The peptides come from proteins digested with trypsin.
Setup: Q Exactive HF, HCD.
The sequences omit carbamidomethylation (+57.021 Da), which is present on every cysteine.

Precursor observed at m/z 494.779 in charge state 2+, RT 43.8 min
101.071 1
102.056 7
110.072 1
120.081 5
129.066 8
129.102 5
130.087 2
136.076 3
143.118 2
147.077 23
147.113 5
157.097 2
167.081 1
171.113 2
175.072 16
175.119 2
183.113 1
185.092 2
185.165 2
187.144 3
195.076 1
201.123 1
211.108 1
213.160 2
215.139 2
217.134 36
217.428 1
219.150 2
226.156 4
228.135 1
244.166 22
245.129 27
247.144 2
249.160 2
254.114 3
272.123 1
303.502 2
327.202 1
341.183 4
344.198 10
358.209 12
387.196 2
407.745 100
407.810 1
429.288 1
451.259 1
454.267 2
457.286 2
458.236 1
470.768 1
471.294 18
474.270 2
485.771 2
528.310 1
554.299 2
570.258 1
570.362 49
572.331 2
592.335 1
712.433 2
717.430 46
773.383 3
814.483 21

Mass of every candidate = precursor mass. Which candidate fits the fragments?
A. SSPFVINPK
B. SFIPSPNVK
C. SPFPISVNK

A

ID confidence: near certain
Fragment ions: {"407.745": "y7²⁺", "570.362": "y5", "717.430": "y6", "217.134": "internal PF-CO", "245.129": "internal PF", "147.077": "a2", "244.166": "y2", "814.483": "y7", "471.294": "y4", "175.072": "b2", "358.209": "y3", "344.198": "internal PFV", "129.102": "y1-H2O", "120.081": "F immonium", "147.113": "y1", "226.156": "y2-H2O", "341.183": "y3-NH3", "254.114": "b3-H2O", "185.165": "internal VI-CO", "485.771": "parent-H2O²⁺", "247.144": "internal FV", "157.097": "internal SP-CO", "474.270": "internal FVIN", "130.087": "y1-NH3", "213.160": "internal VI", "219.150": "internal FV-CO", "185.092": "internal SP", "454.267": "y4-NH3", "327.202": "internal VIN", "167.081": "internal SP-H2O", "228.135": "internal IN", "451.259": "y8²⁺", "272.123": "b3"}